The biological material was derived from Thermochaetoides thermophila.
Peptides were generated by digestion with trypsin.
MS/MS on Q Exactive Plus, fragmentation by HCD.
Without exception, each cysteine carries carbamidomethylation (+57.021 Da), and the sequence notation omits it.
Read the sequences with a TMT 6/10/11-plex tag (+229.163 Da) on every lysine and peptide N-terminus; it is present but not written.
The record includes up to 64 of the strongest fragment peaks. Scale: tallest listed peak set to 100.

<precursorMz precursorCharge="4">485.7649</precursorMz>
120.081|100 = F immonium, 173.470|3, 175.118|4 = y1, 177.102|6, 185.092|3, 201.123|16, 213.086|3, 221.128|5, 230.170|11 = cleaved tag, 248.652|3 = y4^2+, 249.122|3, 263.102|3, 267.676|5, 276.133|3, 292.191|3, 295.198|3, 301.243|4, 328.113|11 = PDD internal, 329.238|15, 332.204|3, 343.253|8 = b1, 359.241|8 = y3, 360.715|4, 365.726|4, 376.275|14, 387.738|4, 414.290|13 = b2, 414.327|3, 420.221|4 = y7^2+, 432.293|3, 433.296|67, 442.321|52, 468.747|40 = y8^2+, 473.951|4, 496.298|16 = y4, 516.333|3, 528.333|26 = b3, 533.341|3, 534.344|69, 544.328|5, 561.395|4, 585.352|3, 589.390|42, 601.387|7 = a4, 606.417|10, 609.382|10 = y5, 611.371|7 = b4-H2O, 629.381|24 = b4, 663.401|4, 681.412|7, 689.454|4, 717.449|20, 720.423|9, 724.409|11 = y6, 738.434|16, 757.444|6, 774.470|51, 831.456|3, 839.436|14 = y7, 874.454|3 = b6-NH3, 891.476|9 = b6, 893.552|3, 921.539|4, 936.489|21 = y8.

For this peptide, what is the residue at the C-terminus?
That is arginine (R).

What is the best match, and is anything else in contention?
LANTFDIPDDIHALR
How sure: 99%
Not ruled out: none

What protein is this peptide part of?
trimethyllysine dioxygenase (CTHT_0067480, G0SGT3, Chaetomium thermophilum), residues 137 to 151.

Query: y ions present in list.
y1, y3, y4, y5, y6, y7 and y8.

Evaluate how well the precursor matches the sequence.
The error is -3.2 ppm, given a calculated m/z of 485.7664.